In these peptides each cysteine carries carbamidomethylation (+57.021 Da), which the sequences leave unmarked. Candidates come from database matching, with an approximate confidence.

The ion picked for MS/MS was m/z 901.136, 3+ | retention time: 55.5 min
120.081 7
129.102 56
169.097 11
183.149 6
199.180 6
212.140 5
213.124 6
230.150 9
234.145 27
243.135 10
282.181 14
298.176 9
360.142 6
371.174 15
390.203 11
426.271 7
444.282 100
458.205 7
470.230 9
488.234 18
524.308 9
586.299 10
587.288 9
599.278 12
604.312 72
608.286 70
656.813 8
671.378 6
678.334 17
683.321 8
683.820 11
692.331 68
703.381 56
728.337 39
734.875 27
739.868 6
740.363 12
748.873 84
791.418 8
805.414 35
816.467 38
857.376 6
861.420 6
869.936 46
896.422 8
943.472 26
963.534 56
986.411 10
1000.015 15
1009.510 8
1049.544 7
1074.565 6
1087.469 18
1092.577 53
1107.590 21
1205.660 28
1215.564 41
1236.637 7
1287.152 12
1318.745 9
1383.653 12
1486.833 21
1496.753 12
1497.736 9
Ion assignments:
234.145,y2 +SK
444.282,y4 +PL
604.312,y5 +C
703.381,y6 +V
816.467,y7 +L
963.534,y8 +F
1092.577,y9 +E
1205.660,y10 +L
1318.745,y11 +L
1486.833,y13 +PA
1107.590,y19^2
1236.637,y21^2 +EE
1287.152,y22^2 +T
230.150,b2 +KT
488.234,b4 +EE
1215.564,b10
608.286,b10^2
656.813,b11^2 +P
1383.653,b12 +A
692.331,b12^2
748.873,b13^2 +L
805.414,b14^2 +L
869.936,b15^2 +E
943.472,b16^2 +F
1000.015,b17^2 +L
1049.544,b18^2 +V
129.102,y1-H2O
426.271,y4-H2O
586.299,y5-H2O
587.288,y5-NH3
1074.565,y9-H2O
212.140,b2-H2O
213.124,b2-NH3
470.230,b4-H2O
599.278,b10-H2O^2
683.321,b12-H2O^2
683.820,b12-NH3^2
739.868,b13-H2O^2
740.363,b13-NH3^2
861.420,b15-NH3^2
169.097,int(PA)
243.135,int(LE)
282.181,int(PAL)
298.176,int(PLS)
360.142,int(TEE)
371.174,int(CPL)
390.203,int(LEF)
458.205,int(CPLS)
524.308,int(PALLE)
671.378,int(PALLEF)
728.337,int(PPRDFD)
120.081,immonium F
Plausible peptides:
1) KTEEPPRDFDPALLEFLVCPLSK (prob. 99%)
PTMs: only the fixed ones
Explained intensity: 90%
Observed mass: 2700.386 Da
Residues the ladder does not order: P5-D10, P20-L21, S22-K23

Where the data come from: Experimental condition: run type: standard. MS/MS fragmentation: HCD. The sample consists of synthetic peptides.